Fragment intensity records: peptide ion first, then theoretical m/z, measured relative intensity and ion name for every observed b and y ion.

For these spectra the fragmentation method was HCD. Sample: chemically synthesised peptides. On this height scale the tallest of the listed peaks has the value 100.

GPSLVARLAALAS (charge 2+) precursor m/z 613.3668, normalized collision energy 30
106.050 ... 9.0 "y1+"
177.087 ... 35.0 "y2+"
242.114 ... 18.0 "b3+"
290.171 ... 5.0 "y3+"
341.206 ... 2.0 "b7++"
355.198 ... 14.0 "b4+"
361.208 ... 3.0 "y4+"
397.748 ... 6.0 "b8++"
433.266 ... 29.0 "b9++"
454.266 ... 11.0 "b5+"
468.785 ... 53.0 "b10++"
525.327 ... 13.0 "b11++"
560.846 ... 3.0 "b12++"
681.404 ... 7.0 "b7+"
701.430 ... 5.0 "y7+"
772.468 ... 38.0 "y8+"
794.488 ... 7.0 "b8+"
865.525 ... 27.0 "b9+"
871.536 ... 22.0 "y9+"
936.562 ... 100.0 "b10+"
984.620 ... 5.0 "y10+"
1049.647 ... 44.0 "b11+"
1120.684 ... 4.0 "b12+"

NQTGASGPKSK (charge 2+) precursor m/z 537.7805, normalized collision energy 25
147.113 ... 5.0 "y1+"
234.145 ... 9.0 "y2+"
243.109 ... 63.0 "b2+"
344.156 ... 14.0 "b3+"
416.730 ... 3.0 "y9++"
480.759 ... 8.0 "y10++"
516.314 ... 7.0 "y5+"
559.247 ... 1.0 "b6+"
603.346 ... 16.0 "y6+"
674.383 ... 8.0 "y7+"
731.405 ... 44.0 "y8+"
832.452 ... 100.0 "y9+"
841.416 ... 4.0 "b9+"
928.448 ... 4.0 "b10+"

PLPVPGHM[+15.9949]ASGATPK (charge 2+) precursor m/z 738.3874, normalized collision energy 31
147.113 ... 2.0 "y1+"
211.144 ... 26.0 "b2+"
244.166 ... 18.0 "y2+"
308.197 ... 16.0 "b3+"
345.213 ... 2.0 "y3+"
407.265 ... 14.0 "b4+"
458.221 ... 5.0 "y9++"
535.258 ... 100.0 "y11++"
584.793 ... 4.0 "y12++"
631.341 ... 2.0 "y7+"
633.319 ... 50.0 "y13++"
689.861 ... 7.0 "y14++"
778.376 ... 2.0 "y8+"
915.435 ... 2.0 "y9+"
972.457 ... 3.0 "y10+"
1069.510 ... 50.0 "y11+"
1168.578 ... 4.0 "y12+"
1232.609 ... 3.0 "b13+"
1265.631 ... 12.0 "y13+"

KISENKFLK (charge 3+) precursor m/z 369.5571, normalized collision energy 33
147.113 ... 100.0 "y1+"
242.186 ... 15.6 "b2+"
260.197 ... 43.7 "y2+"
325.205 ... 9.4 "y5++"
329.218 ... 6.2 "b3+"
407.265 ... 59.3 "y3+"
424.237 ... 9.4 "b7++"
433.243 ... 84.4 "y7++"
458.261 ... 12.5 "b4+"
489.785 ... 18.7 "y8++"
535.360 ... 25.0 "y4+"
572.304 ... 9.4 "b5+"
649.403 ... 28.1 "y5+"
700.399 ... 9.4 "b6+"
778.446 ... 15.6 "y6+"
865.478 ... 65.6 "y7+"

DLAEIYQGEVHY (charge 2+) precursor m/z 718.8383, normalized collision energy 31
182.081 ... 2.0 "y1+"
229.118 ... 100.0 "b2+"
300.155 ... 66.0 "b3+"
319.140 ... 64.0 "y2+"
418.208 ... 18.0 "y3+"
429.198 ... 62.0 "b4+"
448.201 ... 3.0 "y7++"
504.743 ... 2.0 "y8++"
542.282 ... 7.0 "b5+"
547.251 ... 5.0 "y4+"
604.273 ... 29.0 "y5+"
705.345 ... 1.0 "b6+"
732.331 ... 11.0 "y6+"
895.394 ... 50.0 "y7+"
1008.479 ... 21.0 "y8+"
1137.521 ... 13.0 "y9+"
1208.558 ... 11.0 "y10+"

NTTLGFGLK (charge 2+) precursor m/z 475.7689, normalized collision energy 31
147.113 ... 22.0 "y1+"
216.098 ... 31.0 "b2+"
260.197 ... 8.0 "y2+"
317.146 ... 1.0 "b3+"
317.218 ... 22.0 "y3+"
464.287 ... 12.0 "y4+"
521.308 ... 82.0 "y5+"
634.392 ... 72.0 "y6+"
735.440 ... 100.0 "y7+"
836.488 ... 10.0 "y8+"

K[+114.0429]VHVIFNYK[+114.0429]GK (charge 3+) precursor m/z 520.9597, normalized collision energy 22
147.113 ... 3.0 "y1+"
204.134 ... 34.0 "y2+"
240.140 ... 5.0 "b3++"
289.674 ... 19.0 "b4++"
305.171 ... 13.0 "y4++"
342.214 ... 7.0 "b2+"
346.216 ... 87.0 "b5++"
362.193 ... 24.0 "y5++"
419.750 ... 64.0 "b6++"
435.727 ... 55.0 "y6++"
446.272 ... 82.0 "y3+"
476.772 ... 69.0 "b7++"
479.272 ... 38.0 "b3+"
492.269 ... 15.0 "y7++"
541.803 ... 9.0 "y8++"
558.303 ... 34.0 "b8++"
578.341 ... 64.0 "b4+"
609.336 ... 91.0 "y4+"
610.333 ... 47.0 "y9++"
659.867 ... 5.0 "y10++"
679.372 ... 25.0 "b9++"
691.425 ... 75.0 "b5+"
707.883 ... 4.0 "b10++"
723.378 ... 100.0 "y5+"
838.493 ... 24.0 "b6+"
870.447 ... 100.0 "y6+"
952.536 ... 25.0 "b7+"
983.531 ... 15.0 "y7+"
1082.599 ... 3.0 "y8+"
1115.600 ... 3.0 "b8+"

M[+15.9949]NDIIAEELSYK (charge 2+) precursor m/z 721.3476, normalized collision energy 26
147.113 ... 5.0 "y1+"
262.086 ... 26.0 "b2+"
310.176 ... 6.0 "y2+"
377.113 ... 51.0 "b3+"
397.208 ... 13.0 "y3+"
490.197 ... 50.0 "b4+"
510.292 ... 9.0 "y4+"
603.281 ... 17.0 "b5+"
639.335 ... 11.0 "y5+"
674.318 ... 4.0 "b6+"
768.377 ... 22.0 "y6+"
803.360 ... 2.0 "b7+"
839.415 ... 85.0 "y7+"
932.403 ... 3.0 "b8+"
952.499 ... 100.0 "y8+"
1045.487 ... 3.0 "b9+"
1065.583 ... 31.0 "y9+"
1132.519 ... 2.0 "b10+"
1180.610 ... 24.0 "y10+"
1294.652 ... 9.0 "y11+"

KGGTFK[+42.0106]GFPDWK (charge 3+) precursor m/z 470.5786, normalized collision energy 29
147.113 ... 5.0 "y1+"
243.145 ... 1.0 "b3+"
273.140 ... 23.0 "y4++"
331.187 ... 13.0 "b6++"
333.192 ... 68.0 "y2+"
344.193 ... 6.0 "b4+"
346.674 ... 3.0 "y5++"
359.698 ... 10.0 "b7++"
448.219 ... 10.0 "y3+"
460.237 ... 3.0 "y7++"
491.261 ... 15.0 "b5+"
545.272 ... 100.0 "y4+"
661.367 ... 10.0 "b6+"
692.340 ... 11.0 "y5+"
718.388 ... 51.0 "b7+"
749.362 ... 57.0 "y6+"
865.457 ... 9.0 "b8+"
919.467 ... 3.0 "y7+"
1077.536 ... 1.0 "b10+"

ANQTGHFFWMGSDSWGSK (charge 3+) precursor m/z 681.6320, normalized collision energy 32
147.113 ... 11.0 "y1+"
186.087 ... 19.0 "b2+"
234.145 ... 8.0 "y2+"
291.166 ... 24.0 "y3+"
314.146 ... 3.0 "b3+"
412.183 ... 2.0 "y8++"
477.246 ... 13.0 "y4+"
545.249 ... 3.0 "b9++"
564.278 ... 24.0 "y5+"
609.274 ... 8.0 "b6+"
679.305 ... 15.0 "y6+"
756.342 ... 12.0 "b7+"
766.337 ... 19.0 "y7+"
814.851 ... 3.0 "y14++"
823.358 ... 100.0 "y8+"
865.375 ... 6.0 "y15++"
903.411 ... 23.0 "b8+"
929.404 ... 2.0 "y16++"
954.399 ... 38.0 "y9+"
986.426 ... 2.0 "y17++"
1089.490 ... 13.0 "b9+"
1140.478 ... 16.0 "y10+"
1287.546 ... 6.0 "y11+"
1434.615 ... 6.0 "y12+"